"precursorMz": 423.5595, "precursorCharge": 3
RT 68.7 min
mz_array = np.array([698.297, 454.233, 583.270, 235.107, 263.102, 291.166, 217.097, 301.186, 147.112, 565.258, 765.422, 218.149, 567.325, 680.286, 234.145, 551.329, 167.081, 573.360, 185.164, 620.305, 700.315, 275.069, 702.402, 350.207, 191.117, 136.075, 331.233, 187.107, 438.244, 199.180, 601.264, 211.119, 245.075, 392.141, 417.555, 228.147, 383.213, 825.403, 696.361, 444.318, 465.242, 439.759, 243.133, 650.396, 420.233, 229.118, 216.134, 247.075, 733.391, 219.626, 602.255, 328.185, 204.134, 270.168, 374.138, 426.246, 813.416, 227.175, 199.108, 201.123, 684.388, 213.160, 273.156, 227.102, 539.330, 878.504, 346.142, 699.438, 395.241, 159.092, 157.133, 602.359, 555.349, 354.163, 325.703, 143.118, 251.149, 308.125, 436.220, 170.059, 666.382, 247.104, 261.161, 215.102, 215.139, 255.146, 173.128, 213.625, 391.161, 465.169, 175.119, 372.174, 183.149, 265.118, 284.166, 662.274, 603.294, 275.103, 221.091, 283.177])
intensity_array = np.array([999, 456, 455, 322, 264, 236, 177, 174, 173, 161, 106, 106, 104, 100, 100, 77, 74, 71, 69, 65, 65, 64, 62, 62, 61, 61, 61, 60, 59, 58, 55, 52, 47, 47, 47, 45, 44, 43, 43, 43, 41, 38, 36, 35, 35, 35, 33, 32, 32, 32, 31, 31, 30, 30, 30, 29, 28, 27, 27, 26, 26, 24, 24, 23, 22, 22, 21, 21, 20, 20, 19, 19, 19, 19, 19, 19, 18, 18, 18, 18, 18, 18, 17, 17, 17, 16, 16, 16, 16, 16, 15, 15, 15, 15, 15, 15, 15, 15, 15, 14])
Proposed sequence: QM[Dioxidation]VIDVLHPGK
Confidence: strong, 90%
Competing matches: -
Modified residues: dioxidation on M2 | Formula: C55H93N15O17S | Error: -2.2 ppm | Share of listed intensity explained: 17% | Cleavages seen: 8 of 10 | Neutral mass: 1267.657 Da
Interpreted peaks:
mz,ion
147.112,y1
204.134,y2
301.186,y3
438.244,y4
219.626,y4²⁺
551.329,y5
650.396,y6
325.703,y6²⁺
765.422,y7
383.213,y7²⁺
878.504,y8
439.759,y8²⁺
391.161,b3
187.107,y2-NH3
283.177,y3-H2O
420.233,y4-H2O
275.069,b2-NH3
374.138,b3-NH3
601.264,b5-H2O
813.416,b7-H2O
417.555,precursor-H2O³⁺

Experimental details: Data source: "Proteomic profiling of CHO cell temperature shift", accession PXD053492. The origin of the sample is Cricetulus griseus. Sample details: strain: CHO-K1 (monoclonal antibody producing); material: cells; medium: SFM-II; treatment: temperature shift to 31 °C. The protein sample was treated with trypsin for digestion. Instrument: Orbitrap Eclipse, HCD.